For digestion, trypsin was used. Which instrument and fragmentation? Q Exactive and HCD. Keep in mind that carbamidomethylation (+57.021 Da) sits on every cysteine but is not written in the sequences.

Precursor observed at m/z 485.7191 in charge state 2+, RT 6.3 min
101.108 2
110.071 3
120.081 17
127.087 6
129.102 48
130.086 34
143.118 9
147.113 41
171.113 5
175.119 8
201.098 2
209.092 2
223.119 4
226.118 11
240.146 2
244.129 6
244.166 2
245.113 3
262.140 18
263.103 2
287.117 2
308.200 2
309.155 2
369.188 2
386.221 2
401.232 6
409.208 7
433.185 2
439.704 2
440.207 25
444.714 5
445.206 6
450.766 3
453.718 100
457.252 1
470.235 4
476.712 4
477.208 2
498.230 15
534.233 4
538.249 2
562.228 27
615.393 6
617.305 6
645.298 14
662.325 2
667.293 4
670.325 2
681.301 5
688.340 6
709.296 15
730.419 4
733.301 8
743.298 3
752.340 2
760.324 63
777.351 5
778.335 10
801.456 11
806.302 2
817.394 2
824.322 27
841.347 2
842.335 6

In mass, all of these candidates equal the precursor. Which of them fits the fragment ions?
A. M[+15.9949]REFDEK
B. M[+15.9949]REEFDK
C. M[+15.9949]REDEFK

Choose B, M[+15.9949]REEFDK. b and y ions with a match: 5 for A, 9 for B and 5 for C.

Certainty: confident
Annotation:
y1 147.113
y2 262.140
y3 409.208
y4 538.249
y5 667.293
b3 433.185
b4 562.228
b5 709.296
b6 824.322
y1-H2O 129.102
y1-NH3 130.086
y2-H2O 244.129
y2-NH3 245.113
b2-CH4SO 240.146
b2-NH3 287.117
b3-CH4SO 369.188
b4-CH4SO 498.230
b5-CH4SO 645.298
b6-CH4SO 760.324
a4 534.233
a5 681.301
precursor-CH4SO²⁺ 453.718
precursor-H2O²⁺ 476.712
precursor-NH3²⁺ 477.208
imm K 101.108
imm F 120.081